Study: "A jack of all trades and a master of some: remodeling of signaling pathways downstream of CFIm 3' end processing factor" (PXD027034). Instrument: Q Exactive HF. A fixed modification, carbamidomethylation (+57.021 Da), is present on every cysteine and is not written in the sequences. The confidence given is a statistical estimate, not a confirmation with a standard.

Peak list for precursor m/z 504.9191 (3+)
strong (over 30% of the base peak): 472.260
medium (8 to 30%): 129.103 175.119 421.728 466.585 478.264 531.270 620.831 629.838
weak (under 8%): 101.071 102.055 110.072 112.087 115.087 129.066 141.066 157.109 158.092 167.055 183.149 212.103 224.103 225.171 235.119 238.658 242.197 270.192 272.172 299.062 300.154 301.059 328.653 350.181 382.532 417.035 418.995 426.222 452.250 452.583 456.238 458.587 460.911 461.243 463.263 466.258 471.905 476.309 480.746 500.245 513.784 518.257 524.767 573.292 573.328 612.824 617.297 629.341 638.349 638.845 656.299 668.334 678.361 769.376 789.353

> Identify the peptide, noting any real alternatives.
RIPHS(+79.97)PAREVDR
ID confidence: 99%
Runners-up: -

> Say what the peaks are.
p-H3PO4+++ at 472.260, y1+ at 175.119, y7++ at 421.728, b11-H3PO4++ at 620.831, y11-H3PO4++ at 629.838, immonium R-NH3 at 112.087, immonium H at 110.072, y10-H3PO4++ at 573.292, b5-H3PO4+ at 573.328, y1-H2O+ at 157.109, b2+ at 270.192, PAREVD internal at 668.334, a2+ at 242.197, y8-H3PO4++ at 456.238, PH internal at 235.119, y4+ at 518.257, immonium E at 102.055, y9-H3PO4++ at 524.767, y4-H2O+ at 500.245, b9-H3PO4++ at 513.784, y1-NH3+ at 158.092

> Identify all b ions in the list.
b2.